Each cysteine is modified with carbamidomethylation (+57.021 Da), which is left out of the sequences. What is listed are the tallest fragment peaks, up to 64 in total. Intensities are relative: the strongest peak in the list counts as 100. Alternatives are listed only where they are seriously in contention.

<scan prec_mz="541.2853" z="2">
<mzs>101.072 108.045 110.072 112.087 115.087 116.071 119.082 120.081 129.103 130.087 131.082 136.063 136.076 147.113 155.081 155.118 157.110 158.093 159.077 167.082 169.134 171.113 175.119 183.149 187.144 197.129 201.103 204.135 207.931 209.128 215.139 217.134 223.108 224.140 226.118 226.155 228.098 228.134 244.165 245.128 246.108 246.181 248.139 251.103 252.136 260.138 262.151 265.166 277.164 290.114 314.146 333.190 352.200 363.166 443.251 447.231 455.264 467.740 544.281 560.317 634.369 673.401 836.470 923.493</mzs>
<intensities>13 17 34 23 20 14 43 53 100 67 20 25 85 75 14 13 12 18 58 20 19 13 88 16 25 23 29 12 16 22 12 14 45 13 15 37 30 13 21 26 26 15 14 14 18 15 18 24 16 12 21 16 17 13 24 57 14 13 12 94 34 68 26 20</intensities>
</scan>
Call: TGSYLINASR
Estimated probability: 0.99
Elemental formula: C46H76N14O16
Calculated mass: 1080.5564 Da
Error: -0.3 ppm
Matched intensity: 38%
Cleavages seen: 8 of 9
Protein's organism: Neurospora crassa
Precursor neutral mass: 1080.556 Da
Order taken from the database: T1-G2
Fragment annotation: y1 (175.119), y2 (262.151), y3 (333.190), y4 (447.231), y5 (560.317), y6 (673.401), y7 (836.470), y8 (923.493), b2 (159.077), b3 (246.108), y1-H2O (157.110), y1-NH3 (158.093), y2-NH3 (245.128), b3-H2O (228.098), a2 (131.082), Imm-R-NH3 (112.087), Imm-Y (136.076)

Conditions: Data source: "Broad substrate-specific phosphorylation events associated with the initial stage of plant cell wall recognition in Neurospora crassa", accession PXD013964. This one is from Neurospora crassa. Digestion: trypsin. These spectra were measured on Q Exactive.